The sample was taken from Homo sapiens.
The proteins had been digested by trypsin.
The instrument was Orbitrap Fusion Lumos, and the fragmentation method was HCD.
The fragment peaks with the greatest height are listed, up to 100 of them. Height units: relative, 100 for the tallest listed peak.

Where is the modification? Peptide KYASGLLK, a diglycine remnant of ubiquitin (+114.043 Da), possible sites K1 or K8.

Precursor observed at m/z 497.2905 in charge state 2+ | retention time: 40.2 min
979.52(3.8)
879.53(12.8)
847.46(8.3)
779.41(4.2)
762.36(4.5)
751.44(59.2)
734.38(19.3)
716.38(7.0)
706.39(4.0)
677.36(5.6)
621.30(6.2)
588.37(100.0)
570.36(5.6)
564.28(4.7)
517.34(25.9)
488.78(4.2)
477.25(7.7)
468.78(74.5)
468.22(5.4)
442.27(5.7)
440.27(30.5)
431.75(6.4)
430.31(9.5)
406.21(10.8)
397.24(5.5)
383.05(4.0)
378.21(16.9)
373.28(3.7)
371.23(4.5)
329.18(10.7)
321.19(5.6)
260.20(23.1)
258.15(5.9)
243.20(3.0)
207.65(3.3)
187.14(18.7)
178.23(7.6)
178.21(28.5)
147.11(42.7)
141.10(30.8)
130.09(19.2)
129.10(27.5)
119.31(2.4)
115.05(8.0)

Judged by y1 at 147.11, y6 at 588.37 and y7 at 751.44, the fit is to K1 and not to K8. The modification is on K1: K(gg)YASGLLK.

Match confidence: secure, 99%
Fragment matches:
y1-H2O	129.10
y1-NH3	130.09
y1	147.11
SGL internal	258.15
y2	260.20
ASGL internal	329.18
SGLL internal	371.23
y3	373.28
a2	378.21
b2	406.21
y4	430.31
b3	477.25
precursor-NH3^2+	488.78
y5	517.34
b4	564.28
y6-H2O	570.36
y6	588.37
b5	621.30
a6	706.39
b6-H2O	716.38
b6	734.38
y7	751.44
b7	847.46